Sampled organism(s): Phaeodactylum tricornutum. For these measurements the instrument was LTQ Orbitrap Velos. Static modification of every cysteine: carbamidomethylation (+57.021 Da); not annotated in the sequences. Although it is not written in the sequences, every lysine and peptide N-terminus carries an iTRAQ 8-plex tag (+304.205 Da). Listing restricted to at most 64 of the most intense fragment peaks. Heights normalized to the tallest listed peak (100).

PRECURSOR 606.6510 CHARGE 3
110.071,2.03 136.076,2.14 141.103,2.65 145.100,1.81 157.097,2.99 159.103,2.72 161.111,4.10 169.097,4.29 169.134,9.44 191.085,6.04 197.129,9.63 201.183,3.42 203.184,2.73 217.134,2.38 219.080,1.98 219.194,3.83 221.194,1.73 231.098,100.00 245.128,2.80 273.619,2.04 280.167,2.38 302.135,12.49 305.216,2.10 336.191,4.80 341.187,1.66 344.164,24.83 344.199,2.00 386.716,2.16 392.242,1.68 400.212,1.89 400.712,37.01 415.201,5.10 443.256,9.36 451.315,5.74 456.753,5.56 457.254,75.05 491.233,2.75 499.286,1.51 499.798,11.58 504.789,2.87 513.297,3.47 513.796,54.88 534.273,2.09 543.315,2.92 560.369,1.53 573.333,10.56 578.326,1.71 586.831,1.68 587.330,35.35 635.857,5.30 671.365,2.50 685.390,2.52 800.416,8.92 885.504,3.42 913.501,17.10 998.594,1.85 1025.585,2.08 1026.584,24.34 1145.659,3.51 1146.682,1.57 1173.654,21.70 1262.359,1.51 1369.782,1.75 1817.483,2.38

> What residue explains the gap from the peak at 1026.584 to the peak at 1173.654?
The interval measures 147.070 and matches phenylalanine (F), residue mass 147.068.

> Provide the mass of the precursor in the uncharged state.
Result 1816.931 Da; calc: (m/z − 1.00728) × 3.

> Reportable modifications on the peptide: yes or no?
Yes, it carries oxidation on M10.

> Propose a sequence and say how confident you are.
THQELIFPVM(ox)APD
Est. probability: 0.99

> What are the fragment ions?
mz,ion
231.098,y2+
302.135,y3+
543.315,b2+
336.191,b3++
800.416,b4+
400.712,b4++
913.501,b5+
457.254,b5++
1026.584,b6+
513.796,b6++
1173.654,b7+
587.330,b7++
635.857,b8++
1369.782,b9+
685.390,b9++
504.789,b6-H2O++
578.326,b7-H2O++
885.504,a5+
998.594,a6+
1145.659,a7+
141.103,int AP-CO
169.097,int AP
169.134,int PV-CO
191.085,int M(ox)A-CO
197.129,int PV
217.134,int FP-CO
219.080,int M(ox)A
245.128,int FP
344.164,int PVM(ox)
344.199,int FPV
415.201,int PVM(ox)A
491.233,int FPVM(ox)
110.071,immonium H
305.216,cleaved tag

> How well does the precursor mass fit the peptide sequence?
With a calculated m/z of 606.6518, the error comes to -1.3 ppm.

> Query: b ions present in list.
b2, b3, b4, b5, b6, b7, b8 and b9.